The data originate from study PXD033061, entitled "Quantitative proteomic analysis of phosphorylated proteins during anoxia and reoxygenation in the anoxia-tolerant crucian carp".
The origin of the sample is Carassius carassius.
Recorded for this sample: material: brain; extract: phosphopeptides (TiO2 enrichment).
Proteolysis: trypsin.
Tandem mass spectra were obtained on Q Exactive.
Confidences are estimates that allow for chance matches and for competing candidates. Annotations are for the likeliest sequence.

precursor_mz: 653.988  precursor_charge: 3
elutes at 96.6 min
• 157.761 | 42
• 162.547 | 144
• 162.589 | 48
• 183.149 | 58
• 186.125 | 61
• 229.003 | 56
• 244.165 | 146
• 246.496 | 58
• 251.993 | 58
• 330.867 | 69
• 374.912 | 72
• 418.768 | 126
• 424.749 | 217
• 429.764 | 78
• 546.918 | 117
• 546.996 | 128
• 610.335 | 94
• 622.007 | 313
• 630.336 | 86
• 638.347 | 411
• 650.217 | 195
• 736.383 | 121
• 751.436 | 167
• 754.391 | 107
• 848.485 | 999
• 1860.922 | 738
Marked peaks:
638.347 → y6+
751.436 → y7+
848.485 → y8+
424.749 → y8++
186.125 → b2+
Candidates, best first:
1. GKS[Phospho]LKEMEEPLSSFGIK [good, 90%]
PTMs: phosphorylation on S3; Backbone bonds with an ion: 4 of 16; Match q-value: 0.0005; Protein match: BAG family molecular chaperone regulator 1 (LOC113046413, A0A6P6JV88); Position in protein: 55-71; Observed mass: 1958.942 Da; Order not fixed by the main ion series: G1-K2, S3-E9, S12-K17